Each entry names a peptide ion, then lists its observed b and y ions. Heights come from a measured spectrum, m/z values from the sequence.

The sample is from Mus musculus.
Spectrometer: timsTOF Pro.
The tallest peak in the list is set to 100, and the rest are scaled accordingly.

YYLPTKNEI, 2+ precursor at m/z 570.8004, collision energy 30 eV
```text
(327.134,49) "b2"
(375.187,5) "y3"
(440.218,12) "b3"
(503.282,18) "y4"
(537.271,8) "b4"
(604.330,10) "y5"
(701.383,100) "y6"
(766.413,4) "b6"
(814.467,50) "y7"
(880.456,4) "b7"
(977.530,9) "y8"
(1009.499,8) "b8"
```

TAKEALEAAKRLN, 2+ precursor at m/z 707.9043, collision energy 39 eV
```text
(301.187,75) "b3"
(402.246,52) "y3"
(430.230,65) "b4"
(501.267,86) "b5"
(530.341,100) "y4"
(601.378,41) "y5"
(614.351,63) "b6"
(672.415,61) "y6"
(743.393,13) "b7"
(801.458,68) "y7"
(814.430,66) "b8"
(885.468,33) "b9"
(914.542,30) "y8"
(985.579,52) "y9"
```

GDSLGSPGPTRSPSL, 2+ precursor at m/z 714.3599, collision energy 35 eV
```text
(316.187,45) "y3"
(373.172,41) "b4"
(403.219,56) "y4"
(430.193,46) "b5"
(517.225,71) "b6"
(559.320,42) "y5"
(671.299,8) "b8"
(757.420,26) "y7"
(814.442,16) "y8"
(911.495,100) "y9"
(998.527,28) "y10"
(1025.501,51) "b11"
(1055.548,35) "y11"
```